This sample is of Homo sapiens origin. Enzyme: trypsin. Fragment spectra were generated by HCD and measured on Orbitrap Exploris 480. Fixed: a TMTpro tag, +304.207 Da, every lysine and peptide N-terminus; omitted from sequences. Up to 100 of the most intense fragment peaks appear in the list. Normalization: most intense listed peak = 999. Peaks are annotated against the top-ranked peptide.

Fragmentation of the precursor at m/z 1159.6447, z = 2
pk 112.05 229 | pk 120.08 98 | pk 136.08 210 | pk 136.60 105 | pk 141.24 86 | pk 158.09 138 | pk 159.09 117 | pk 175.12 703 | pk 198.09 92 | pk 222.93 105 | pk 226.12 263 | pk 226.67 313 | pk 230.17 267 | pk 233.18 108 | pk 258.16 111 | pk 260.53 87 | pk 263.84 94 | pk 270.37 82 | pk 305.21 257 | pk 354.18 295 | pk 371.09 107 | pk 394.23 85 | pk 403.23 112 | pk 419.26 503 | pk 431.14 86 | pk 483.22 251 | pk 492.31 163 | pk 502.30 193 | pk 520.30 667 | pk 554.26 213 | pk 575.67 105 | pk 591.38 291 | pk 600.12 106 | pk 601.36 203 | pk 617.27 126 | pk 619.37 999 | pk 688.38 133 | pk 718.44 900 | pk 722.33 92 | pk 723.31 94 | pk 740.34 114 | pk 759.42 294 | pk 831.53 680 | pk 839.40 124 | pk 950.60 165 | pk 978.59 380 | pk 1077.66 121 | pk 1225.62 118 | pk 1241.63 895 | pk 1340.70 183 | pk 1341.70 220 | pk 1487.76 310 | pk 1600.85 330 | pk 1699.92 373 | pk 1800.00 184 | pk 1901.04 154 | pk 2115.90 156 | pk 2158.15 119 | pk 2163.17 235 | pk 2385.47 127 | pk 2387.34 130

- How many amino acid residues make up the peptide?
  17 residues long.

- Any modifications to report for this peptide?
  The answer is no.

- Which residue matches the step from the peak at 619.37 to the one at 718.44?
  The peaks are 99.07 apart, matching valine (V) with residue mass 99.07.

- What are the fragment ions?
  * 175.12 = y1
* 403.23 = y3
* 502.30 = y4
* 688.38 = y5
* 759.42 = y6
* 1241.63 = y10
* 1340.70 = y11
* 1487.76 = y12
* 1600.85 = y13
* 1699.92 = y14
* 419.26 = b1
* 520.30 = b2
* 619.37 = b3
* 718.44 = b4
* 831.53 = b5
* 978.59 = b6
* 1077.66 = b7
* 158.09 = y1-NH3
* 601.36 = b3-H2O
* 492.31 = a2
* 591.38 = a3
* 950.60 = a6
* 226.12 = internal PQ
* 354.18 = internal PQQ
* 483.22 = internal PQQE
* 554.26 = internal PQQEA
* 740.34 = internal PQQEAW
* 120.08 = immonium F
* 159.09 = immonium W
* 305.21 = cleaved tag
* 1341.70 = y11 iso1

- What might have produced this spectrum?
  NTVVLFVPQQEAWVVER
Assignment confidence: 0.99
Other contenders: none found

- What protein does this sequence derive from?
  Stomatin-like protein 2, mitochondrial (STOML2, Q9UJZ1), residues 35 to 51.

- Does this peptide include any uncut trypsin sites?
  None.

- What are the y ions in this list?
  y1, y3, y4, y5, y6, y10, y11, y12, y13 and y14.